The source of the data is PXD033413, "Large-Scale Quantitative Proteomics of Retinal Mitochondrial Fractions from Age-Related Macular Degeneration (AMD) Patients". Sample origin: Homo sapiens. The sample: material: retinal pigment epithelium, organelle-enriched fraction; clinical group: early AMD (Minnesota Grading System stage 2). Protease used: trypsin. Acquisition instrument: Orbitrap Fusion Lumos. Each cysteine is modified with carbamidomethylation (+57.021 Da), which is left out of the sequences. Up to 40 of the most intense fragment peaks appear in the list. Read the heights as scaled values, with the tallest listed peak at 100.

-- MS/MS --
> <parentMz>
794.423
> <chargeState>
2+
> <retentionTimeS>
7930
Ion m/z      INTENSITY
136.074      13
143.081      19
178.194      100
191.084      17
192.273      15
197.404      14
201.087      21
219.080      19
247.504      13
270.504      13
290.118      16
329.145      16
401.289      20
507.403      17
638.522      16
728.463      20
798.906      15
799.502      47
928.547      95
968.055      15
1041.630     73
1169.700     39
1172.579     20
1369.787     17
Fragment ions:
| m/z | ion |
|---|---|
| 191.084 | a2+ |
| 201.087 | internal-AE |
| 219.080 | b2+ |
| 290.118 | b3+ |
| 329.145 | internal-AEQ |
| 401.289 | y3+ |
| 728.463 | y6+ |
| 799.502 | y7+ |
| 928.547 | y8+ |
| 1041.630 | y9+ |
| 1169.700 | y10+ |
| 1369.787 | y12+ |
Candidates, best first:
1) SMAEQIEADVILLR [99%]
PTMs: none | Elemental formula: C68H118N18O23S | Intensity explained: 60% | Cleavages seen: 8 of 13 | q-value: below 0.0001 | Organism: Homo sapiens | Residues the ladder does not order: S1-M2, D9-I11, L12-R14